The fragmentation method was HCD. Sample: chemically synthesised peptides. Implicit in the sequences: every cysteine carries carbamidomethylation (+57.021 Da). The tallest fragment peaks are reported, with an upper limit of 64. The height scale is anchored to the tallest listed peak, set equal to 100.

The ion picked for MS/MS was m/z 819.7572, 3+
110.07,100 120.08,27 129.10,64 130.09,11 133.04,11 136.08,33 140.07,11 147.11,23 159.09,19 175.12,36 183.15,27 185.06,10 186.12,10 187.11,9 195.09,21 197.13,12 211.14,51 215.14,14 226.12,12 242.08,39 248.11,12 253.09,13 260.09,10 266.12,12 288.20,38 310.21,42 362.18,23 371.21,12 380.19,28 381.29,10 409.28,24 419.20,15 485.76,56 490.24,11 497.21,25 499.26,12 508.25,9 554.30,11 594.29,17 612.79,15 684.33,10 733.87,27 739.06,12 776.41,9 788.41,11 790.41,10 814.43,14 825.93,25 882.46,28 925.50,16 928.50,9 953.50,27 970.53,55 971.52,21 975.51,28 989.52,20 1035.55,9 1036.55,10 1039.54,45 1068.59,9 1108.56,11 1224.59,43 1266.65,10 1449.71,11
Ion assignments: Imm-H = 110.07, Imm-F = 120.08, Imm-Y = 136.08, Imm-W = 159.09, y1 = 175.12, internal-LP-CO = 183.15, internal-HG = 195.09, internal-LP = 211.14, a2 = 215.14, internal-HD = 253.09, internal-HGA = 266.12, y2 = 288.20, b3-H2O = 362.18, internal-AWL = 371.21, b3 = 380.19, b4-H2O = 419.20, y7(2+) = 485.76, b5-H2O = 490.24, internal-PFHD = 497.21, b5 = 508.25, y4 = 554.30, y11(2+) = 733.87, y12(2+) = 790.41, y13(2+) = 825.93, y14(2+) = 882.46, y7-NH3 = 953.50, y7 = 970.53, y15(2+) = 975.51, y17(2+) = 1039.54, y11-NH3 = 1449.71
Peptide call: ELHGAWLALPFHDPYRHELR
Match confidence: 99%
Also possible: none in contention
PTMs: none; Formula: C115H165N33O28; Precursor error: -0.2 ppm; Explained intensity: 60%; Bonds covered: 10 of 19; Observed mass: 2456.250 Da